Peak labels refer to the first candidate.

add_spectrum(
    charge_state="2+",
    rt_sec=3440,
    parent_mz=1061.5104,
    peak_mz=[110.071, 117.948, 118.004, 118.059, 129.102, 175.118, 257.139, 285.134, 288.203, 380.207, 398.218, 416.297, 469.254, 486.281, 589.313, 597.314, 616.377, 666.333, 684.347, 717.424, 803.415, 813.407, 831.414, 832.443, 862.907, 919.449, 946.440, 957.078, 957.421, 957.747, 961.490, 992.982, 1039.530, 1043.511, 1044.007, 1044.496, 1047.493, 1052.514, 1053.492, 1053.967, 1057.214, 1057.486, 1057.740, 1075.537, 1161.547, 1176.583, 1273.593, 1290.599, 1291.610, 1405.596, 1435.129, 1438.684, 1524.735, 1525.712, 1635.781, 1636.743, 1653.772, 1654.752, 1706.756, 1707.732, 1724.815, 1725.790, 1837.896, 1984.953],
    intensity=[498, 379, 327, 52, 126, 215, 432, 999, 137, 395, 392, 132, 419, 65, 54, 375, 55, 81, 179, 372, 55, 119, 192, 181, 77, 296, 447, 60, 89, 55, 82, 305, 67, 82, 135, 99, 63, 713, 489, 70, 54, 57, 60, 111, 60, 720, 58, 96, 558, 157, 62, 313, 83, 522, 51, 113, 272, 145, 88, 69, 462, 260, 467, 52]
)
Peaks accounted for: y1 175.118, y2 288.203, y3 416.297, y5 616.377, y6 717.424, y8 961.490, y9 1075.537, y10 1176.583, y11 1291.610, y12 1438.684, y13 1525.712, y14 1653.772, y15 1724.815, y15 2+ 862.907, y16 1837.896, y16 2+ 919.449, y17 1984.953, y17 2+ 992.982, b2 285.134, b3 398.218, b4 469.254, b5 597.314, b6 684.347, b7 831.414, b8 946.440, b9 1047.493, b12 1405.596, y11-H2O 1273.593, y14-NH3 1636.743, b3-H2O 380.207, b6-H2O 666.333, b7-H2O 813.407, a2 257.139, a7 803.415, parent-H2O 2+ 1052.514, imm. H 110.071
Candidates, best first:
1) HFLAQSFN(deam)TNEDTAEKLR 0.99
Mods: deamidation on N8 | Mass error: -3.0 ppm | Matched intensity: 76% | Observed mass: 2121.006 Da | Stretches of unproven order: E11-D12, A14-E15

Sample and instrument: Experimental condition: material: tempeh; extract: SDS lysate, S-Trap tryptic peptides. Digested with trypsin. Note that the data were acquired on Orbitrap Exploris 480 with HCD fragmentation.